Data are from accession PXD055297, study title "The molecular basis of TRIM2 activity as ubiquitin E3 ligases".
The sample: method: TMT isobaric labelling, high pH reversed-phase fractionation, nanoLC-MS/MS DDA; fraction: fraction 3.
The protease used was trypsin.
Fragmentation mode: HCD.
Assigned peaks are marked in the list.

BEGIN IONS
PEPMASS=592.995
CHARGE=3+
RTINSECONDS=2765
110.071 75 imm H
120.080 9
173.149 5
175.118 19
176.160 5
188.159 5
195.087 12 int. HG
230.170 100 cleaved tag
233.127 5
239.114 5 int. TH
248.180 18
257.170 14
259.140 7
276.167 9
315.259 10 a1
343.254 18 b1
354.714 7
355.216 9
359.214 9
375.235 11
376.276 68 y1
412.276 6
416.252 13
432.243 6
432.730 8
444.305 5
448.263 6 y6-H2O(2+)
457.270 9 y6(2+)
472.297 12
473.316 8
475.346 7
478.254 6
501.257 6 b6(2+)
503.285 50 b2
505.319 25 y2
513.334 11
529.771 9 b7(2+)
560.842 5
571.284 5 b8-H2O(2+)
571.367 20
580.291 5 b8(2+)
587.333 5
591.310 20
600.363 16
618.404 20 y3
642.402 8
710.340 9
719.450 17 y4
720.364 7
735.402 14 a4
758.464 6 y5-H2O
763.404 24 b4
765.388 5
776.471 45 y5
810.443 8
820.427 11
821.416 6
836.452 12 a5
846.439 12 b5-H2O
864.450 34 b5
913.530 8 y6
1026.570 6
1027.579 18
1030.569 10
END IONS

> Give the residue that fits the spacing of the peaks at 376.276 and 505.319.
The step is 129.043; glutamate (E) has residue mass 129.043 and matches it.

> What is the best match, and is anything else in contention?
  (tmt)-LC(cam)PYTHGTLEK(tmt) [very high]

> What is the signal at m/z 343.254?
m/z 343.254 is assigned as b1, that is, the first residue (L), charge 1+.